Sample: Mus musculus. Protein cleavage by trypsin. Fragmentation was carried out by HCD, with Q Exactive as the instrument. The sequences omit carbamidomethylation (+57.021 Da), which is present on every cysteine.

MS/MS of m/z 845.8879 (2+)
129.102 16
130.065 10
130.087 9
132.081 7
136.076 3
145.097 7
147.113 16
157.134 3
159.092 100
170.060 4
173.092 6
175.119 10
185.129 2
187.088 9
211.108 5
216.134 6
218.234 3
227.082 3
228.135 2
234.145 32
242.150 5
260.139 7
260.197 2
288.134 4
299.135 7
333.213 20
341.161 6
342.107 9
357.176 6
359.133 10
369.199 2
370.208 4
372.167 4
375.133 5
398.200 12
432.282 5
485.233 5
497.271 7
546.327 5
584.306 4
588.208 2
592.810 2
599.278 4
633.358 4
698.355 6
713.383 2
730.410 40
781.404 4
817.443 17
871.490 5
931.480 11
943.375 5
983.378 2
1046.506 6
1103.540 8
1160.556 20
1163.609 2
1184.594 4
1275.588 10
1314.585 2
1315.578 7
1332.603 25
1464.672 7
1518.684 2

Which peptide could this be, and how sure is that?
#1 ATWGDGGDNSPSNVVSK: 99%

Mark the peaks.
{"y1 +K": 147.113, "y2 +S": 234.145, "y3 +V": 333.213, "y4 +V": 432.282, "y5 +N": 546.327, "y6 +S": 633.358, "y7 +P": 730.410, "y8 +S": 817.443, "y9 +N": 931.480, "y10 +D": 1046.506, "y11 +G": 1103.540, "y12 +G": 1160.556, "y13 +D": 1275.588, "y14 +G": 1332.603, "y15 +W": 1518.684, "b2 +AT": 173.092, "y1-H2O": 129.102, "y1-NH3": 130.087, "y2-H2O": 216.134, "y7-NH3": 713.383, "y14-H2O": 1314.585, "y14-NH3": 1315.578, "b3-H2O": 341.161, "a2": 145.097, "internal TW-CO": 260.139, "internal TW": 288.134, "internal NSP": 299.135, "internal WGD": 359.133, "internal PSNVV": 497.271, "internal PSNVVS": 584.306, "imm W": 159.092}